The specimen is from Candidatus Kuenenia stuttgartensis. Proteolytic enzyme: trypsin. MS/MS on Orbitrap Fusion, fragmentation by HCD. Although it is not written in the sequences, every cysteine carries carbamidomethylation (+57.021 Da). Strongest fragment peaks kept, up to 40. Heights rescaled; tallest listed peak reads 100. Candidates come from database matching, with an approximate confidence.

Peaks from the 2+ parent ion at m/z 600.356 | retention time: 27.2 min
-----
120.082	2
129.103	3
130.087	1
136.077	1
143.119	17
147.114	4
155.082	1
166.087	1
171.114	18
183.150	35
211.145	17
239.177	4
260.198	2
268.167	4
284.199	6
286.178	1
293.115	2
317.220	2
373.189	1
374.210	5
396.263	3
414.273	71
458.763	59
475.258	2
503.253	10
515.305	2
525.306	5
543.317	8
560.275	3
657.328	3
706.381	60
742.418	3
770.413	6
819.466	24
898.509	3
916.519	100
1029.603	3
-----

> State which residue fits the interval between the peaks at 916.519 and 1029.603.
Delta = 113.084; match: leucine or isoleucine (L/I) (residue mass 113.084).

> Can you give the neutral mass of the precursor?
1198.697 Da [(m/z − 1.00728) × 2].

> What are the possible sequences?
1. GIIPIYEPGLK	0.99

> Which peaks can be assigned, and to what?
129.103 (y1-H2O), 130.087 (y1-NH3), 136.077 (Imm-Y), 143.119 (a2), 147.114 (y1), 155.082 (internal-PG), 171.114 (b2), 183.150 (internal-IP-CO), 211.145 (internal-IP), 260.198 (y2), 268.167 (internal-PGL), 284.199 (b3), 293.115 (internal-YE), 317.220 (y3), 374.210 (internal-PIY), 396.263 (y4-H2O), 414.273 (y4), 458.763 (y8++), 503.253 (internal-PIYE), 515.305 (y9++), 525.306 (y5-H2O), 543.317 (y5), 657.328 (internal-PIYEPG), 706.381 (y6), 819.466 (y7), 898.509 (y8-H2O), 916.519 (y8), 1029.603 (y9)

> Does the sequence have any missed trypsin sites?
There are none.

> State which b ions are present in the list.
b2 and b3.

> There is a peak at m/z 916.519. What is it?
The identity of the m/z 916.519 peak is y8: the last 8 residues (PIYEPGLK), charge 1+.

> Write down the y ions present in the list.
y1, y2, y3, y4, y5, y6, y7, y8 and y9.